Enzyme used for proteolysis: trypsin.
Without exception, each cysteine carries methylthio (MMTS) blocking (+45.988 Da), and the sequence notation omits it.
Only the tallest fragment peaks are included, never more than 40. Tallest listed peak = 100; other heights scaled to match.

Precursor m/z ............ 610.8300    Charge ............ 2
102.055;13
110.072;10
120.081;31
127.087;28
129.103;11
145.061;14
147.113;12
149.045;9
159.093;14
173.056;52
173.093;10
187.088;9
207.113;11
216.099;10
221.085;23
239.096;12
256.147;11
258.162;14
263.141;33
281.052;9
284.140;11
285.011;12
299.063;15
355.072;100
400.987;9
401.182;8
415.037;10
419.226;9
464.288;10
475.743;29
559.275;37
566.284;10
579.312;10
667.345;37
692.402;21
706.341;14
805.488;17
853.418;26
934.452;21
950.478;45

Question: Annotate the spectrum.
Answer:
| m/z | ion |
|---|---|
| 147.113 | y1 +K |
| 464.288 | y4 +GFL |
| 579.312 | y5 +D |
| 692.402 | y6 +L |
| 805.488 | y7 +L |
| 129.103 | y1-H2O |
| 102.055 | a1 |
| 173.093 | a2 |
| 120.081 | immonium F |

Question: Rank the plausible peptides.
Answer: EASQLLDGFLK (prob. 0.99)

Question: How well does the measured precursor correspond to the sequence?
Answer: Theoretical m/z = 610.8297, thus error = +0.5 ppm.